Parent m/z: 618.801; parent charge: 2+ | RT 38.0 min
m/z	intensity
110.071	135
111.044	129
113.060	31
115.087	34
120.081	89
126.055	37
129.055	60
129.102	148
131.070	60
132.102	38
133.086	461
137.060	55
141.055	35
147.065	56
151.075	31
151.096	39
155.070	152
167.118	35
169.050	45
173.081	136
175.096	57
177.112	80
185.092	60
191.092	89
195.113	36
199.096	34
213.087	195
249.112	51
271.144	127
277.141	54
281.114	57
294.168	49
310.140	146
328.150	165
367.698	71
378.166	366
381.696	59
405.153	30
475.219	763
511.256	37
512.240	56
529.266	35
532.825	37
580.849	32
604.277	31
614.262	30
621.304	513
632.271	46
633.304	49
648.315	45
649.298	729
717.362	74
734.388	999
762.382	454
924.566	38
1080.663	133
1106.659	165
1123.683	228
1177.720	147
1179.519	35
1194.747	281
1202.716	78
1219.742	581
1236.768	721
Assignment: HRMSHLPPDF - 99%
PTMs: none
Chemical formula: C55H81N17O14S
Share of listed intensity explained: 46%
Protein: Vacuolar protein sorting-associated protein 28 homolog (VPS28, Q9UK41)
Position in protein: 165-174
Measured neutral mass: 1235.587 Da
Residues whose order the peaks leave open: H1-R2, M3-S4, D9-F10
Annotation: 734.388 a6 | 475.219 y4 | 649.298 b5 | 621.304 a5 | 762.382 b6 | 378.166 y3 | 310.140 PPD internal | 110.071 H immonium | 120.081 F immonium | 381.696 b6²⁺ | 281.114 y2 | 512.240 b4 | 277.141 b2-NH3 | 294.168 b2 | 632.271 b5-NH3

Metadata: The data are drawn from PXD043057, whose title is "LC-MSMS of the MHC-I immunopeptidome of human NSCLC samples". This one is from Homo sapiens. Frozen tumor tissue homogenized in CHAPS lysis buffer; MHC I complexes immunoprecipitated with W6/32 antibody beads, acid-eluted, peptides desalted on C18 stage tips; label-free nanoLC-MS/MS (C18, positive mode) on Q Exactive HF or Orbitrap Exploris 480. The sample: material: lung tumor tissue; clinical group: non-small cell lung carcinoma; extract: MHC class I immunoprecipitation (W6/32), eluted peptides. The peptides under study were measured in the absence of a protease digestion step.